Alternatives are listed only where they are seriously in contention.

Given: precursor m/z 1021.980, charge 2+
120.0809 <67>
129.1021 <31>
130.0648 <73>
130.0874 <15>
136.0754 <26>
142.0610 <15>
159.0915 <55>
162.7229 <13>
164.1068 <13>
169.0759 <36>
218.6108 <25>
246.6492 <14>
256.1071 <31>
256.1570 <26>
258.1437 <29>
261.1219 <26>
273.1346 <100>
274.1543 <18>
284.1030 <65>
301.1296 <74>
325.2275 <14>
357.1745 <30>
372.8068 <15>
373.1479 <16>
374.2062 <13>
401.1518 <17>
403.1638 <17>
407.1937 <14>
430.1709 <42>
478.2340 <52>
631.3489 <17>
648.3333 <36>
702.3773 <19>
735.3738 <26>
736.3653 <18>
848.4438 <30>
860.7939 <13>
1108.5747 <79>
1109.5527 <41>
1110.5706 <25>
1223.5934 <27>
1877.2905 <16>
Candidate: NWEGFSVDPYLSGIAMEK (firm)
Calculated mass: 2041.9455 Da | Intensity explained: 62% | Cleavages seen: 9 of 17 | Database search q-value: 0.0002 | Residues whose order the peaks leave open: N1-W2, G4-V7, P9-Y10, G13-I14, M16-K18
Ion assignments:
* 407.1937 = y3 +MEK
* 478.2340 = y4 +A
* 648.3333 = y6 +GI
* 735.3738 = y7 +S
* 848.4438 = y8 +L
* 1108.5747 = y10 +PY
* 1223.5934 = y11 +D
* 301.1296 = b2 +NW
* 430.1709 = b3 +E
* 129.1021 = y1-H2O
* 130.0874 = y1-NH3
* 258.1437 = y2-H2O
* 284.1030 = b2-NH3
* 273.1346 = a2
* 261.1219 = internal-PY
* 373.1479 = internal-WEG
* 374.2062 = internal-PYL
* 120.0809 = immonium F
* 136.0754 = immonium Y
* 159.0915 = immonium W

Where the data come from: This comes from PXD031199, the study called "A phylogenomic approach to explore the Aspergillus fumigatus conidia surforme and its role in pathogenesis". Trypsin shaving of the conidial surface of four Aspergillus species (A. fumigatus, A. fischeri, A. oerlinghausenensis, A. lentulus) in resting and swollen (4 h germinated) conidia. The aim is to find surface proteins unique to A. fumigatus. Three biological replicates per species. Recorded for this sample: material: conidial surface peptides (trypsin shaving); medium: potato dextrose agar. Digestion of the proteins employed trypsin. Acquisition was done on Q Exactive HF.